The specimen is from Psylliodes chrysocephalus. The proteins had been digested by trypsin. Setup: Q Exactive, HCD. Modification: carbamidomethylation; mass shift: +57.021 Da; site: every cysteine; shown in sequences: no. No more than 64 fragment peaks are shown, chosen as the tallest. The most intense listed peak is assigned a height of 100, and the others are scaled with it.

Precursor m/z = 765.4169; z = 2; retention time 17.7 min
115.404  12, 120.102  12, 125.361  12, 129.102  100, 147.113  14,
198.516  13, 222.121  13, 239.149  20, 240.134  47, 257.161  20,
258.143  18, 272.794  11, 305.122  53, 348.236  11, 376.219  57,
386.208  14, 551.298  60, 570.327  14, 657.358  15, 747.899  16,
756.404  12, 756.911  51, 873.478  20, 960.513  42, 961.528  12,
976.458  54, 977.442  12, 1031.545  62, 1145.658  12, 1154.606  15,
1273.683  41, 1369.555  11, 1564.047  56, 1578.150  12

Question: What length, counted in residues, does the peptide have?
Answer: Number of residues: 14.

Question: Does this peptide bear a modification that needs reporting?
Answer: The answer is no.

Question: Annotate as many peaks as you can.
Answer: 129.102 y1-H2O, 1031.545 y10, 376.219 y3, 756.911 parent-NH3++, 240.134 b2-NH3, 960.513 y9, 1273.683 y12, 239.149 b2-H2O, 257.161 b2, 873.478 y8, 258.143 y2-NH3, 1154.606 b11, 657.358 b6, 570.327 b5, 386.208 b3, 147.113 y1, 756.404 parent-H2O++

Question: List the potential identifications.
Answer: KQELASGVQNVTQK
Confidence: 99%

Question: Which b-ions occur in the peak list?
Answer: b2, b3, b5, b6 and b11.

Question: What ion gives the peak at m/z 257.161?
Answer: Ion b2 is the peak at m/z 257.161: the first 2 residues (KQ), charge 1+.

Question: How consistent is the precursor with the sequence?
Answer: Calculated m/z: 765.4177; error: -1.1 ppm.

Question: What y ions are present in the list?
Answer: y1, y3, y8, y9, y10 and y12.